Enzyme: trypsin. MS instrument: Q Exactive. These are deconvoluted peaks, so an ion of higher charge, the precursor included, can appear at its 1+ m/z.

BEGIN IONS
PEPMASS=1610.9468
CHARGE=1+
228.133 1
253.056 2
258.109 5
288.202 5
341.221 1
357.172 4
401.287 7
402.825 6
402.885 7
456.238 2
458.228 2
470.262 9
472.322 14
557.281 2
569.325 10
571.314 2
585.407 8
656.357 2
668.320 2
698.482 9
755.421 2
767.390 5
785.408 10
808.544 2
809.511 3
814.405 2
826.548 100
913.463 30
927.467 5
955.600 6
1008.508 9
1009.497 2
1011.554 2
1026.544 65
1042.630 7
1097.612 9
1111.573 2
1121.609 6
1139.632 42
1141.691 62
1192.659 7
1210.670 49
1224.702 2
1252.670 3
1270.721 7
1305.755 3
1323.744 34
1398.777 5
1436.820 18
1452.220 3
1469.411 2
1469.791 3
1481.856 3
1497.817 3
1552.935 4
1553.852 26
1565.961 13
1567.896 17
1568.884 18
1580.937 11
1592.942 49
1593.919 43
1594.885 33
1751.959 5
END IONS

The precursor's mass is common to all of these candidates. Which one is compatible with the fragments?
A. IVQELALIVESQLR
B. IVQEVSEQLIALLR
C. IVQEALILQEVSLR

Best fit: B

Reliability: 99%
Interpreted peaks:
y2 +LR 288.202
y3 +L 401.287
y4 +A 472.322
y5 +I 585.407
y6 +L 698.482
y7 +Q 826.548
y8 +E 955.600
y9 +S 1042.630
y10 +V 1141.691
y11 +E 1270.721
y12 +Q 1398.777
b3 +IVQ 341.221
b4 +E 470.262
b5 +V 569.325
b6 +S 656.357
b7 +E 785.408
b8 +Q 913.463
b9 +L 1026.544
b10 +I 1139.632
b11 +A 1210.670
b12 +L 1323.744
b13 +L 1436.820
y7-NH3 809.511
b7-H2O 767.390
b10-H2O 1121.609
b11-H2O 1192.659
b12-H2O 1305.755
prec-H2O 1592.942
prec-NH3 1593.919
int VQ 228.133
int QE 258.109